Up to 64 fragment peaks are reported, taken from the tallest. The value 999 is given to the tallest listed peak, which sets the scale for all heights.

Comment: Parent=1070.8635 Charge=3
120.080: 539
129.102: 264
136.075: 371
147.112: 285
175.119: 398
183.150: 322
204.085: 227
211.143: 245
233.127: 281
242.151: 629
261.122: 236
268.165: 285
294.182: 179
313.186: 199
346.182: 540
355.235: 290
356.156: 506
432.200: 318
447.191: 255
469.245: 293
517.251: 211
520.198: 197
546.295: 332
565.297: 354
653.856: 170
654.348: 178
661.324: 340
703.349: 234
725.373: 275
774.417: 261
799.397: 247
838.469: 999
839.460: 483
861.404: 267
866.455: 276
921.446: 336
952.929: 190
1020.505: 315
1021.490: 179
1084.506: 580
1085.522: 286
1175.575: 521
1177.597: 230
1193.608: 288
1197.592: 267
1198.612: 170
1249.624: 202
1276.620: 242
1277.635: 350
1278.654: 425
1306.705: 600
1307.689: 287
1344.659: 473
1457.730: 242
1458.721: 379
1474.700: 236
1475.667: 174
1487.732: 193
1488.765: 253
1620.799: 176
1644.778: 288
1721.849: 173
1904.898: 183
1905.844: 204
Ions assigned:
y1 +R 175.119
y3 +GN 346.182
y5 +SL 546.295
y6 +D 661.324
y7 +L 774.417
y8 +M(ox) 921.446
y9 +Y 1084.506
y10 +L 1197.592
y11 +F 1344.659
y12 +N 1458.721
y14 +AD 1644.778
y16 +PY 1904.898
y16++ 952.929
b4 432.200
b7 +PPV 725.373
b8 +L 838.469
b12 1193.608
b13 +L 1306.705
b13++ 653.856
y9-CH4SO 1020.505
y27-H2O++ 1487.732
b16-NH3 1620.799
internal-LP-CO 183.150
internal-LP 211.143
internal-PY-CO 233.127
internal-PY 261.122
internal-PPV 294.182
internal-PSGN 356.156
immonium F 120.080
immonium Y 136.075
Candidate sequences:
1) M(ox)AGRPPVLPSGNLPYADNFLYM(ox)LDSLGNR	99%
PTMs: oxidation on M1 and oxidation on M22
Formula: C142H220N38O43S2
Precursor mass error: +1.5 ppm
Intensity explained: 53%
Precursor neutral mass: 3209.569 Da

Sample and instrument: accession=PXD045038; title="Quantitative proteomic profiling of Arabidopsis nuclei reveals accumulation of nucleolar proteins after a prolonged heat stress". Source species: Arabidopsis thaliana. Sample details: strain: Col-0; material: seedling nuclei; time: 15-day-old seedlings; medium: MS medium with 1% sucrose; extract: nuclear protein extract. Cleavage enzyme: trypsin. Acquired on Q Exactive Plus.